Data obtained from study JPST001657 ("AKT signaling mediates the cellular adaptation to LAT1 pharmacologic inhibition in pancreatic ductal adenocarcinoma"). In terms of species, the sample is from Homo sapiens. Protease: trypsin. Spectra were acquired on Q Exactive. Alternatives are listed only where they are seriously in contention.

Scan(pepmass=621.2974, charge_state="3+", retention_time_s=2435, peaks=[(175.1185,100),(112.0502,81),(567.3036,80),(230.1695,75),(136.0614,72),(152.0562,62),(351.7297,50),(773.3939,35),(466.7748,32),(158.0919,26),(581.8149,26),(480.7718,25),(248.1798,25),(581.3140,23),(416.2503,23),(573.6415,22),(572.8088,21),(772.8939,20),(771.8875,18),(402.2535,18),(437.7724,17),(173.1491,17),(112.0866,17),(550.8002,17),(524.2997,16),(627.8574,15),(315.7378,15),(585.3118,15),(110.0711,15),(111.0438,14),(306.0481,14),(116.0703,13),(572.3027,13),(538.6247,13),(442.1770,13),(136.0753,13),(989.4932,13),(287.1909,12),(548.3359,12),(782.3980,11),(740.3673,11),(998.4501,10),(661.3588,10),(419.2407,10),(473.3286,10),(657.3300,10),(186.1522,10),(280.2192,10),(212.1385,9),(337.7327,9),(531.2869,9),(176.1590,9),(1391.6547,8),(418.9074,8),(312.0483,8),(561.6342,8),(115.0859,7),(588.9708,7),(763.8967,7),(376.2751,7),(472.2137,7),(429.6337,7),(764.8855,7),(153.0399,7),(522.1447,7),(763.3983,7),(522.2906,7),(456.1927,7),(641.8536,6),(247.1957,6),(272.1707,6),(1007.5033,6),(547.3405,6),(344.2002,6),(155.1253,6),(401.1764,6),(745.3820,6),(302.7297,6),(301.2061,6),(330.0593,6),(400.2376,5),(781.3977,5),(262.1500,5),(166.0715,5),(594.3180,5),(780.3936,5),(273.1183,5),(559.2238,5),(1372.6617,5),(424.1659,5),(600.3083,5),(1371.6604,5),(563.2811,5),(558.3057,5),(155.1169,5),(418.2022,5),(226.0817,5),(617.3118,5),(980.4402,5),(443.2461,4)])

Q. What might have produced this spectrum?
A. [TMT6plex]-K[TMT6plex]DEEM[Oxidation]GS[Phospho]LQDR, 99%

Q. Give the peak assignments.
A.
175.12  y1
418.20  y3
531.29  y4
351.73  b2^2+
416.25  b3^2+
480.77  b4^2+
158.09  y1-NH3
273.12  y2-NH3
401.18  y3-NH3
600.31  y5-H3PO4
657.33  y6-H3PO4
617.31  b7-H3PO4^2+
112.09  immonium R-NH3
230.17  whole tag

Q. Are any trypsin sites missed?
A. 1 in total, after K1.

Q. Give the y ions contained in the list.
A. y1, y3 and y4.